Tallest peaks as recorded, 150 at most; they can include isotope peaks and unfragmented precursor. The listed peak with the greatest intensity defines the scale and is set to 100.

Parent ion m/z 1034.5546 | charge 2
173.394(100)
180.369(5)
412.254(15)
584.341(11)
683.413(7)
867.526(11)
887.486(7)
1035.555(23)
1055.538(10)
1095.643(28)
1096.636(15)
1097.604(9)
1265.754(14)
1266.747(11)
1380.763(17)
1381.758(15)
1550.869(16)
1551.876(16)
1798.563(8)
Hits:
1) AEVSMGLDGIEVLAVTAPAPK, very likely
Molecular formula: C91H154N22O30S | Theoretical neutral mass: 2067.0922 Da | Backbone bonds with an ion: 8 of 20 | From protein: Uncharacterized protein (FEAC_02540, A0A0D8FYU5) | Protein positions: 49-69 | Species: Ferrimicrobium acidiphilum | Order taken from the database: A1-M5, G6-L7, G9-I10, E11-V12, L13-A14, T16-A17, P18-K21
Fragment ions: 1095.643 y(11), 1380.763 y(14), 1551.876 y(16) 13C, 1550.869 y(16), 412.254 y(4), 1381.758 y(14) 13C, 1265.754 y(13), 867.526 y(9), 1266.747 y(13) 13C, 584.341 y(6), 683.413 y(7)

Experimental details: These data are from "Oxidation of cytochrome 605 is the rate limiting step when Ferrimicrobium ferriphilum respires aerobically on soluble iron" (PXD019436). The analysed material came from Ferrimicrobium acidiphilum DSM 19497. Sample conditions: run type: fraction series; strain: DSM 19497; material: cells; fraction: basic reverse phase fraction 11. The sample was digested using trypsin. Fragmentation: HCD; instrument: Orbitrap Fusion.